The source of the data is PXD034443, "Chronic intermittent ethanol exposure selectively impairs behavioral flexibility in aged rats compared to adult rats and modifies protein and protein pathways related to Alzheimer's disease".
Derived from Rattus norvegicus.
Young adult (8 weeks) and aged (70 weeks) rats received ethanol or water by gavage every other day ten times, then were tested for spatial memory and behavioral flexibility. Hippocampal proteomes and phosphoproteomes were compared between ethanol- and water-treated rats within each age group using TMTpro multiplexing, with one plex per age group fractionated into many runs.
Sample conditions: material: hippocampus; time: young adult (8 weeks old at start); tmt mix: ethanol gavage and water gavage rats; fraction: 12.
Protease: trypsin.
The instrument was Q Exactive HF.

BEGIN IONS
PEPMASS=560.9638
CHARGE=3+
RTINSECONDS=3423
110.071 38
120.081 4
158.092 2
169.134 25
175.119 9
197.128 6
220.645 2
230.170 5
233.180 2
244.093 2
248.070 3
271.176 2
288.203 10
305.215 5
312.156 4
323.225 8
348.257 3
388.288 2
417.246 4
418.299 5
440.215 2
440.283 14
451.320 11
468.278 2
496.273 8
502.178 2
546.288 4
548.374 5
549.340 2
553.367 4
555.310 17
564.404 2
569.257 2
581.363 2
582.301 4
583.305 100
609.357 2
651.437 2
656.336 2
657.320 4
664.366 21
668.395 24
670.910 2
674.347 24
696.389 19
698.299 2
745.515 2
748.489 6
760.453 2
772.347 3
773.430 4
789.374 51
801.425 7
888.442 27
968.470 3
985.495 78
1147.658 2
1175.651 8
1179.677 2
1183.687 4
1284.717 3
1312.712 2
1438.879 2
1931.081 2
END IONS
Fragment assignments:
mz,ion
158.092,y1-NH3
169.134,int PV-CO
175.119,y1
197.128,int PV
244.093,int DQ
271.176,y2-NH3
288.203,y2
305.215,intact tag
312.156,int PVD
417.246,y3
440.215,int PVDQ
502.178,int DQEE
546.288,y4
555.310,a2
569.257,int PVDQE
583.305,b2
656.336,y5-H2O
657.320,y5-NH3
668.395,a3
674.347,y5
696.389,b3
698.299,int PVDQEE
772.347,y6-NH3
789.374,y6
888.442,y7
968.470,y8-NH3
985.495,y8
Leading candidate: (tmtpro)-DYIPVDQEELR
Estimated probability: 98%
Formula: C68[13C]7H118N16[15N]2O25
Theoretical neutral mass: 1679.8691 Da
Precursor mass error: +0.3 ppm